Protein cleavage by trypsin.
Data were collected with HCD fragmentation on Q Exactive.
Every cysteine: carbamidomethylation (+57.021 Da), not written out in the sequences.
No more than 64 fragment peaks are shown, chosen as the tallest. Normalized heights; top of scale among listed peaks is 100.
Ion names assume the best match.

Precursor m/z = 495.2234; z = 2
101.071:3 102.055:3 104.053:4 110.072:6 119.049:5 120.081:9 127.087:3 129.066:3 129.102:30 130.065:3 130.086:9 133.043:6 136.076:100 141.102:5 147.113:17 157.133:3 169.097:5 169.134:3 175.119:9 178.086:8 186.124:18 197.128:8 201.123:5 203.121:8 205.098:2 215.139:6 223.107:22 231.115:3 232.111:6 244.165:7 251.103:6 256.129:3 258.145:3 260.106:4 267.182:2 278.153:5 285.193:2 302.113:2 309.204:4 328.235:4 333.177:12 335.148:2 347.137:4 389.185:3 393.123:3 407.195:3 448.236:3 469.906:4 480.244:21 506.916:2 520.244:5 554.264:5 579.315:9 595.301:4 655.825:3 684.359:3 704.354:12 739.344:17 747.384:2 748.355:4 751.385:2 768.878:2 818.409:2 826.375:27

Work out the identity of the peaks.
ion	m/z
y1 +K	147.113
y3 +GE	333.177
y4 +F	480.244
y5 +V	579.315
y6 +C	739.344
y7 +S	826.375
b2 +YS	251.103
y1-H2O	129.102
y1-NH3	130.086
y2-H2O	258.145
y4-NH3^2	232.111
b3-H2O	393.123
a2	223.107
int. FG	205.098
int. CV	260.106
int. SCV	347.137
immonium E	102.055
immonium F	120.081
immonium C(cam)	133.043
immonium Y	136.076

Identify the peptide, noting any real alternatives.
{"YSCVFGEK": 0.99}